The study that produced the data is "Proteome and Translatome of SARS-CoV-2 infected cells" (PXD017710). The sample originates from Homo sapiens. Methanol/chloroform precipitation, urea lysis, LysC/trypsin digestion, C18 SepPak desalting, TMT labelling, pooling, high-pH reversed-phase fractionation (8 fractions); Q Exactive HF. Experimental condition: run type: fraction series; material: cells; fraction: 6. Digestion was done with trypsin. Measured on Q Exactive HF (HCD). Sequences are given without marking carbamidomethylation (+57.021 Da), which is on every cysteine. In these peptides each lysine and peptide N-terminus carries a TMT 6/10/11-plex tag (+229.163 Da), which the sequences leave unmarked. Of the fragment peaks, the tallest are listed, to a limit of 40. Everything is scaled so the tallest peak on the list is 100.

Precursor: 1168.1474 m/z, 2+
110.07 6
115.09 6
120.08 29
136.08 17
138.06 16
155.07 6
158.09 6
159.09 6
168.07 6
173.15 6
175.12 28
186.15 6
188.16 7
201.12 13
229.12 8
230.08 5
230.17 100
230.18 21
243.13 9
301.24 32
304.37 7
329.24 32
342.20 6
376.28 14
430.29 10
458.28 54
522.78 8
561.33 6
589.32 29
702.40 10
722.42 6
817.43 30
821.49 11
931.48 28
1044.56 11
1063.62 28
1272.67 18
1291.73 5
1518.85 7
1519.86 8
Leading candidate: VEMLDNLLDIEVAYSLLR
Probability correct: 99%
Theoretical neutral mass: 2334.2708 Da
Precursor error: +4.1 ppm
Explained intensity: 79%
Bonds covered: 11 of 17
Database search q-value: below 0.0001
Source protein: Poly [ADP-ribose] polymerase 1 (PARP1, P09874)
Precursor neutral mass: 2334.280 Da
Order not fixed by the main ion series: L8-D9, I10-E11, A13-L17
Explained peaks:
- immonium Y, 136.08
- y1-NH3+, 158.09
- y1+, 175.12
- int SL, 201.12
- int LD, 229.12
- int DN, 230.08
- tag ion, 230.17
- int IE, 243.13
- a1+, 301.24
- b1+, 329.24
- int LLD, 342.20
- a2+, 430.29
- b2+, 458.28
- a3+, 561.33
- b3+, 589.32
- b4+, 702.40
- y6+, 722.42
- b5+, 817.43
- y7+, 821.49
- b6+, 931.48
- b7+, 1044.56
- y9+, 1063.62
- b9+, 1272.67
- y11+, 1291.73
- y13+, 1518.85
- y13+ isotope, 1519.86